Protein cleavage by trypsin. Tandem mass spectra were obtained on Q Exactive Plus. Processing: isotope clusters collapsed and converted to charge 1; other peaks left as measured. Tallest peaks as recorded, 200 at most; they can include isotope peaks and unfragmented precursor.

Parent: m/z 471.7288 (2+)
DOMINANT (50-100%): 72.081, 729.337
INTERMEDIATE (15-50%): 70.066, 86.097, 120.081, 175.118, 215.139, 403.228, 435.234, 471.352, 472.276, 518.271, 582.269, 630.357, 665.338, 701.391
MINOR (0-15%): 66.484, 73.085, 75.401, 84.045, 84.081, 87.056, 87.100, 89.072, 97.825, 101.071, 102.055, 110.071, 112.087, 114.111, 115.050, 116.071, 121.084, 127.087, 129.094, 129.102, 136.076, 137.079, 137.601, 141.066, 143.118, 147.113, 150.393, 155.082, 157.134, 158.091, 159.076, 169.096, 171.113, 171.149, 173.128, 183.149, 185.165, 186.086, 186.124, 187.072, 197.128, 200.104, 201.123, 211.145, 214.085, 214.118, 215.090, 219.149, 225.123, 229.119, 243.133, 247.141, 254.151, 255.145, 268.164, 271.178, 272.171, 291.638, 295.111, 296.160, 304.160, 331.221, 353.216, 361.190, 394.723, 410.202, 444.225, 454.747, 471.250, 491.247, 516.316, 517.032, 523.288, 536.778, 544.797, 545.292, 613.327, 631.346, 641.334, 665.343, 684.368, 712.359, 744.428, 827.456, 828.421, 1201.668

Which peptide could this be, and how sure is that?
#1 GGVFM[Oxidation]YPR | near certain, 99%

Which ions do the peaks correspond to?
72.081 = imm(V) | 729.337 = y5 | 665.338 = y5-CH4SO | 435.234 = y3 | 120.081 = imm(F) | 582.269 = y4 | 175.118 = y1 | 70.066 = imm(P) | 518.271 = y4-CH4SO | 272.171 = y2 | 214.118 = b3 | 255.145 = y2-NH3 | 136.076 = imm(Y) | 87.056 = a2 | 295.111 = int. FM[Oxidation] | 115.050 = b2 | 219.149 = int. VF-CO | 186.124 = a3 | 158.091 = y1-NH3 | 121.084 = imm(F) isotope | 73.085 = imm(V) isotope | 444.225 = b5-CH4SO | 247.141 = int. VF | 361.190 = b4 | 112.087 = imm(R-NH3) | 291.638 = y4(2+) | 137.079 = imm(Y) isotope

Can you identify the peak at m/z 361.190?
The ion b4 accounts for m/z 361.190: the first 4 residues (GGVF), charge 1+.